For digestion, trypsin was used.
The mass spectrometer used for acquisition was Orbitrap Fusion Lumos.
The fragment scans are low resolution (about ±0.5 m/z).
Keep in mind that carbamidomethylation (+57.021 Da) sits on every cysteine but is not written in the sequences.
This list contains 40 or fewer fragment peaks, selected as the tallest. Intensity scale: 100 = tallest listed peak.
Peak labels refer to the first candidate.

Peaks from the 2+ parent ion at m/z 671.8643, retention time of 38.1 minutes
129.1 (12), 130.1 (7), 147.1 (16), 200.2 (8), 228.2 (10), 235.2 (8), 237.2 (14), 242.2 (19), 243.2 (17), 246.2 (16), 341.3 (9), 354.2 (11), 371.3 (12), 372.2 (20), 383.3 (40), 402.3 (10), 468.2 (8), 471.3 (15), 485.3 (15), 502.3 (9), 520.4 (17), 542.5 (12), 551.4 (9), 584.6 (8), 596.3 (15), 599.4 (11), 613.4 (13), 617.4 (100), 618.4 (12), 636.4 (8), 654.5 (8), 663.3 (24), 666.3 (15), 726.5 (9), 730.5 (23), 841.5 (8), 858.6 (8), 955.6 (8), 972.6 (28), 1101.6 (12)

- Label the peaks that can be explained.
  129.1 b2 | 147.1 y1 | 228.2 y2-H2O | 242.2 b3 | 246.2 y2 | 354.2 b4-NH3 | 371.3 b4 | 383.3 y3 | 468.2 b5-NH3 | 485.3 b5 | 502.3 y4-H2O | 520.4 y4 | 542.5 y9-H2O++ | 551.4 y9++ | 596.3 b6-NH3 | 599.4 y5-H2O | 613.4 b6 | 617.4 y5 | 618.4 y5 iso1 | 636.4 y11++ | 726.5 b7 | 730.5 y6 | 841.5 y7-NH3 | 858.6 y7 | 955.6 y8-NH3 | 972.6 y8 | 1101.6 y9

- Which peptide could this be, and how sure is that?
  AGLENQLPHHVK (99%)